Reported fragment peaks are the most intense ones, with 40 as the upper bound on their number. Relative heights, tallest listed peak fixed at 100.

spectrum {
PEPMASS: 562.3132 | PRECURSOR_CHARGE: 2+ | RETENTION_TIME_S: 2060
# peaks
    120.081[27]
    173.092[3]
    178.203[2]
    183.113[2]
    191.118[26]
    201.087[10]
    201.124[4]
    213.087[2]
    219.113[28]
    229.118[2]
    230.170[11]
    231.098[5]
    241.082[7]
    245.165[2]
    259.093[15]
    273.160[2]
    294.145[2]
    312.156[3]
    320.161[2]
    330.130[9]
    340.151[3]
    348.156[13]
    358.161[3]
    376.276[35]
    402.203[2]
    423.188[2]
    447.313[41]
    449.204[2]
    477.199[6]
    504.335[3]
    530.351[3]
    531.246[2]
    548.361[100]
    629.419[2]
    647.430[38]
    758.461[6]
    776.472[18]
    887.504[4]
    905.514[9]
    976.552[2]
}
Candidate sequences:
1. FAEEVTAK[TMT6plex], probability 0.99
Molecular formula: C48[13C]4H83N10[15N]O16
Calculated monoisotopic mass: 1122.6124 Da
Precursor error: -0.5 ppm
Bond coverage: 7 of 7
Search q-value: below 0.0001
Taxon: Mus musculus
Observed mass: 1122.612 Da
Peak assignments: y1 (376.276), y2 (447.313), y3 (548.361), y4 (647.430), y5 (776.472), y6 (905.514), y7 (976.552), b2 (219.113), b3 (348.156), b4 (477.199), y3-H2O (530.351), y4-H2O (629.419), y5-H2O (758.461), y6-H2O (887.504), a2 (191.118), a3 (320.161), a4 (449.204), internal-TA (173.092), internal-VT-H2O (183.113), internal-AE (201.087), internal-VT (201.124), internal-EV (229.118), internal-EE-CO (231.098), internal-EE-H2O (241.082), internal-EE (259.093), internal-AEE (330.130), internal-EEV-H2O (340.151), internal-EEV (358.161), F immonium (120.081), tag ion (230.170)

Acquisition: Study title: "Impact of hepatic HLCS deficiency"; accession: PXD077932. The specimen is from Mus musculus. Conditions of this sample: run type: fraction series; material: liver; genotype: Hlcs floxed; time: 24 h fasted; tmt mix: eGFP-injected control and iCre-injected Hlcs liver knockout; fraction: 12. The enzyme used for digestion was trypsin. Spectra were acquired by HCD fragmentation; the instrument was Orbitrap Fusion Lumos.